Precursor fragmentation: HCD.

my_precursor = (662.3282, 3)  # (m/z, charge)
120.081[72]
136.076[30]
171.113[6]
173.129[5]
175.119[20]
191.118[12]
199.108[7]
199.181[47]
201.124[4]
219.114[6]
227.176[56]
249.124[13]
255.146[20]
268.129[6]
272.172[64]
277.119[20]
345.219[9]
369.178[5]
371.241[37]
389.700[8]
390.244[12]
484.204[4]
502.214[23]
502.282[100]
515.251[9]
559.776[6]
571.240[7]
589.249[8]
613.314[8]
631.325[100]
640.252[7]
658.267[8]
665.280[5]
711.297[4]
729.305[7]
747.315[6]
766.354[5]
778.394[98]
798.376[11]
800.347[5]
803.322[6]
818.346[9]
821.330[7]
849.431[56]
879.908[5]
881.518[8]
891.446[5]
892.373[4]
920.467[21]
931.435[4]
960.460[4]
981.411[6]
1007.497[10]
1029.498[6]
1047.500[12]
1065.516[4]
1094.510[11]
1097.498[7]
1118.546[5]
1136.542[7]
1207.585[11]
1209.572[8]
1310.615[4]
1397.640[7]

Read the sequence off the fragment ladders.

Since the precursor at m/z 662.3282 has charge 3+, its neutral mass is 1983.963 Da.

y ions: C-terminus first, starting mass water plus a proton (19.018):
y1 175.119: +156.101 = R
y2 272.172: +97.053 = P
y3 371.241: +99.069 = V
y4 502.282: +131.041 = M
y5 631.325: +129.043 = E
y6 778.394: +147.069 = F
y7 849.431: +71.037 = A
y8 920.467: +71.036 = A
y9 1007.497: +87.030 = S
y(n) 1310.615: +303.118 = a gap that may be M(+15.99) + R (this step gives no order)
y(n) 1397.640: +87.025 = S
From the last y ion to the intact peptide (MH+): 587.33 = an unread stretch

Take a proton (1.007) as the start and read the b series from the N-terminus:
b2 227.176: +226.169 = a gap consistent with L/I + L/I
b3 390.244: +163.068 = Y
b(n) 891.446: +501.202 = an unread stretch
b(n) 1065.516: +174.070 = a gap consistent with S + S
b(n) 1136.542: +71.026 = A
b(n) 1207.585: +71.043 = A

Given the precursor mass, the b ion at 390.244 and the y ion at 1397.640 break bonds that are 198.09 apart: a gap that may be P + T (this step gives no order)
Given the precursor mass, the b ion at 891.446 and the y ion at 1310.615 break bonds that are 216.08 apart: a gap that may be D + T, or E + S (this step gives no order)
Given the precursor mass, the b ion at 891.446 and the y ion at 1007.497 break bonds that are 87.03 apart: S

Putting the steps together: {226.169}Y{198.09}S{216.08}SSAAFEMVPR. This is not a full sequence.

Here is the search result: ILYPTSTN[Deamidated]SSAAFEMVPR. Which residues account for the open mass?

IL weighs 226.168, for the gap of 226.169.
PT weighs 198.100, for the gap of 198.09.
TN[Deamidated] weighs 216.075, for the gap of 216.08.
Calculated mass 1983.961 Da; observed 1983.963 Da.

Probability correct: 99%
Fragment annotation:
- y4, 502.282
- y5, 631.325
- y6, 778.394
- imm. F, 120.081
- y2, 272.172
- b2, 227.176
- y7, 849.431
- a2, 199.181
- y3, 371.241
- imm. Y, 136.076
- internal-PTSTN[Deamidated], 502.214
- y8, 920.467
- internal-FE, 277.119
- y1, 175.119
- y2-17, 255.146
- internal-FE-28, 249.124
- internal-AF-28, 191.118
- b10-18, 1047.500
- b3, 390.244
- b12, 1207.585
- y15(2+), 798.376
- y9, 1007.497
- y5-18, 613.314
- internal-PTSTN[Deamidated]S, 589.249
- y6(2+), 389.700
- b11, 1136.542
- y13, 1397.640
- internal-PT, 199.108
- internal-PT-28, 171.113
- internal-AF, 219.114
- y16(2+), 879.908
- b11-18, 1118.546
- b8, 891.446
- y12, 1310.615
- b9-18, 960.460
- b10, 1065.516